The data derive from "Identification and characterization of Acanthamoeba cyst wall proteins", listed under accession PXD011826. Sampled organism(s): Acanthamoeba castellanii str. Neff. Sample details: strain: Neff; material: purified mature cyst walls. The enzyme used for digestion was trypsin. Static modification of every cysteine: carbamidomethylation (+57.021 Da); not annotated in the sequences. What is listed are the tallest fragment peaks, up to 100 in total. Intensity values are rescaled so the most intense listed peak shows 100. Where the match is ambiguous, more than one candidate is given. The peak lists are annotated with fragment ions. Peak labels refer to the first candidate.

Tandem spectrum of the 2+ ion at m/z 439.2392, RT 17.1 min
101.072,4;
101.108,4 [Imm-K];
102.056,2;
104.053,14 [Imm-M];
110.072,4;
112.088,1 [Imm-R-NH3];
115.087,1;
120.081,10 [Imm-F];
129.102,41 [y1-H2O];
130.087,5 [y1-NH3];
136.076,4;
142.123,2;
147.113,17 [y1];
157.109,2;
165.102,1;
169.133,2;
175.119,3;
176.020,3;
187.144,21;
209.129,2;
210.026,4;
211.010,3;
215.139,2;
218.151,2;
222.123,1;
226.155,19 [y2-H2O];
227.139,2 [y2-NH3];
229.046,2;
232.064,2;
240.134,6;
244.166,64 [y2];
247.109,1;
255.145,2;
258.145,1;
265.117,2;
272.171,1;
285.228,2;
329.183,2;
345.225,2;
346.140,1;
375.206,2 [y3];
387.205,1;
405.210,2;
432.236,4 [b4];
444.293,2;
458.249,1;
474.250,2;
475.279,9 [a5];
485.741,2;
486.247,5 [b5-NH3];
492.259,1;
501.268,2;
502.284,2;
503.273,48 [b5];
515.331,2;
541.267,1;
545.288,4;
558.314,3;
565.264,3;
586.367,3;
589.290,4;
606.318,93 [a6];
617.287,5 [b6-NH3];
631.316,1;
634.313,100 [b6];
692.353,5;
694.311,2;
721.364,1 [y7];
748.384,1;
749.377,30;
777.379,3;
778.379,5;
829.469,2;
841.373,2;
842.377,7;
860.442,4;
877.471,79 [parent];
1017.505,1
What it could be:
1) RGFAAMPK (prob. 0.85)
Modified residues: none | Elemental formula: C39H64N12O9S | Calculated monoisotopic mass: 876.4640 Da | Backbone bonds with an ion: 5 of 7 | Residues whose order the peaks leave open: G2-A4